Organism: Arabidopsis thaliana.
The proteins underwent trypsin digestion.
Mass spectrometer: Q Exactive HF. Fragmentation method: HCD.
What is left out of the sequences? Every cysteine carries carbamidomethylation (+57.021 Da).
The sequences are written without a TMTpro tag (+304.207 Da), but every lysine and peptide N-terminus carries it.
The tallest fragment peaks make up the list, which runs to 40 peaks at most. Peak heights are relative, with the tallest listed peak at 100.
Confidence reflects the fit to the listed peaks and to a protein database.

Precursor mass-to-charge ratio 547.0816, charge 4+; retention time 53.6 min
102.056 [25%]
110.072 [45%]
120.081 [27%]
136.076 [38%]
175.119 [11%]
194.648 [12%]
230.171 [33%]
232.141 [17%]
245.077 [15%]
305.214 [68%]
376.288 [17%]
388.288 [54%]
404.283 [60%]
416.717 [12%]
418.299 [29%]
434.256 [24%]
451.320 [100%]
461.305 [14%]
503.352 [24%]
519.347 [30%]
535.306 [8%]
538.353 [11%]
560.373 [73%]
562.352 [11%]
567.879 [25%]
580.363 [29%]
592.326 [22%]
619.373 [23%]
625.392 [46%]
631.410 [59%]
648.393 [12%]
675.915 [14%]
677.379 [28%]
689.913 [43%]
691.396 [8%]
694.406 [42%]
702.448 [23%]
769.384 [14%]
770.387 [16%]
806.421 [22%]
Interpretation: VVGAAKDEINEK (firm)
Modifications: only the fixed ones; Error: +1.7 ppm; Bonds covered: 11 of 11; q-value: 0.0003; Protein match: Thioredoxin H5 (TRX5, Q39241); Residues: 96-107; Protein's organism: Arabidopsis thaliana; Precursor neutral mass: 2184.297 Da; Order not shown by the fragments: none
Assigned peaks: 451.320 -> y1, 580.363 -> y2, 694.406 -> y3, 404.283 -> b1, 503.352 -> b2, 560.373 -> b3, 631.410 -> b4, 702.448 -> b5, 567.879 -> b6^2, 625.392 -> b7^2, 689.913 -> b8^2, 562.352 -> y2-H2O, 677.379 -> y3-NH3, 376.288 -> a1, 245.077 -> DE internal, 619.373 -> AKD internal, 102.056 -> immonium E, 305.214 -> tag ion